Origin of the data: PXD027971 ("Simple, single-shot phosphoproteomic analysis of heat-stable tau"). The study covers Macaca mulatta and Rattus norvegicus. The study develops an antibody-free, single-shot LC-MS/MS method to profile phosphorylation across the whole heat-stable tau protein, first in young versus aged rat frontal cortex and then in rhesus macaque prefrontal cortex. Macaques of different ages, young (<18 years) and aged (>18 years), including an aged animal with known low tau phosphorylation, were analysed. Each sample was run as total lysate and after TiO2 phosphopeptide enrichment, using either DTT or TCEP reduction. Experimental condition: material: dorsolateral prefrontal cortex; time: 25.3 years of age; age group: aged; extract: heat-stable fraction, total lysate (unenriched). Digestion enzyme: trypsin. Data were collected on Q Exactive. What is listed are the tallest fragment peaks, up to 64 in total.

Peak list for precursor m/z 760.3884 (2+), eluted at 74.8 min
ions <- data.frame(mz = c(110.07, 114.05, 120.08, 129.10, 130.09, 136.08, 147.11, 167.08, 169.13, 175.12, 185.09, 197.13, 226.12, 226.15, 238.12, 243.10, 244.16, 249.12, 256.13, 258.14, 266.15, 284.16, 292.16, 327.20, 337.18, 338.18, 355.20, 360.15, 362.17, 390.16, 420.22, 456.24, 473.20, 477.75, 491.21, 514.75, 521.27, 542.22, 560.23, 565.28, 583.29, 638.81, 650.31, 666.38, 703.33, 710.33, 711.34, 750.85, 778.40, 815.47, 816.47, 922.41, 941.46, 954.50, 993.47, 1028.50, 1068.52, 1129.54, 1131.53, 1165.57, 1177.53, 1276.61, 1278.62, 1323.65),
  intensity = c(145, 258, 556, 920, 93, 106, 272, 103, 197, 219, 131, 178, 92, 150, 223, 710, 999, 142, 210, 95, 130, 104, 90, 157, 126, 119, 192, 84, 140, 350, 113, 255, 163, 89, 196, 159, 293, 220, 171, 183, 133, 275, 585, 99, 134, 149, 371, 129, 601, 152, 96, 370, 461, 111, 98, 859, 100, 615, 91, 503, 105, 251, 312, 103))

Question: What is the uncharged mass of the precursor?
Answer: 1518.762 Da, calculated as (m/z − 1.00728) × 2.

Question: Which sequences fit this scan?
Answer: VPSAPGQ(+0.98)ESPIPDPK, probability 0.95

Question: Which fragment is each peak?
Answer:
m/z 244.16: y2
m/z 129.10: y1-H2O
m/z 1165.57: y11
m/z 147.11: y1
m/z 456.24: y4
m/z 1276.61: b13
m/z 238.12: internal PSA-H2O
m/z 256.13: internal PSA
m/z 169.13: a2
m/z 355.20: b4
m/z 197.13: b2
m/z 327.20: a4
m/z 226.15: y2-H2O
m/z 583.29: y11++
m/z 266.15: b3-H2O
m/z 337.18: b4-H2O
m/z 284.16: b3
m/z 1323.65: y13
m/z 1068.52: y10
m/z 666.38: y6
m/z 130.09: y1-NH3
m/z 226.12: internal APG

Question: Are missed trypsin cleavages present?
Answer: There are none.

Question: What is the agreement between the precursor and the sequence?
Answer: Referenced to the computed m/z of 760.3856, the error is +3.7 ppm.

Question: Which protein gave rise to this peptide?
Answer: Microtubule associated protein 1A (MAP1A, F6VXP6, Macaca mulatta), residues 1997 to 2011; the same sequence is also encoded elsewhere (other genes: 1).